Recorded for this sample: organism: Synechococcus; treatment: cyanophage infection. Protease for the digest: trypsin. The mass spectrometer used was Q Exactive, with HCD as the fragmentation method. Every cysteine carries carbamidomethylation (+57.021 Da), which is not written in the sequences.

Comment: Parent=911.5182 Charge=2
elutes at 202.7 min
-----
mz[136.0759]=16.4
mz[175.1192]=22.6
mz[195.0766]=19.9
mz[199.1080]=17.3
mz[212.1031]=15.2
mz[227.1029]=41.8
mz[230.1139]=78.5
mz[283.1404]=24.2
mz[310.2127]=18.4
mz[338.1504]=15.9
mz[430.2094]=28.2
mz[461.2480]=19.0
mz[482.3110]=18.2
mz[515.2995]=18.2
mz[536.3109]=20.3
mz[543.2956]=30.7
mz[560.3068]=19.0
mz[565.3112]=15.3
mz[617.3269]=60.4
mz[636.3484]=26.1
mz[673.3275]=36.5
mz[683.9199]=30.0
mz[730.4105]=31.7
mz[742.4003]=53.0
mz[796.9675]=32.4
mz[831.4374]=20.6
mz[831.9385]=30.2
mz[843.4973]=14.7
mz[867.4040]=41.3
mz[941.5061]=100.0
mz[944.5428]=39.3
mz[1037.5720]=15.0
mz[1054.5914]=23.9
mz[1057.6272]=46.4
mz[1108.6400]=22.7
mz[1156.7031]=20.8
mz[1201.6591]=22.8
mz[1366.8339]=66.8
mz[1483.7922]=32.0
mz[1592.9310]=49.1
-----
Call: TQPEPLVITLLGPTASGK (very high)
PTMs: none
Molecular formula: C82H140N20O26
Matched intensity: 48%
Cleavages seen: 9 of 17
Neutral mass: 1821.022 Da
Residues whose order the peaks leave open: T1-Q2, P3-E4, P5-L6, P13-K18
Ions assigned: 199.11: internal PT, 212.10: b2-18, 227.10: internal PE, 230.11: b2, 310.21: internal PLV, 536.31: internal PEPLV, 560.31: y6, 617.33: y7, 683.92: y14^2, 730.41: y8, 796.97: y16^2, 843.50: y9, 944.54: y10, 1057.63: y11, 1156.70: y12, 1366.83: y14, 1592.93: y16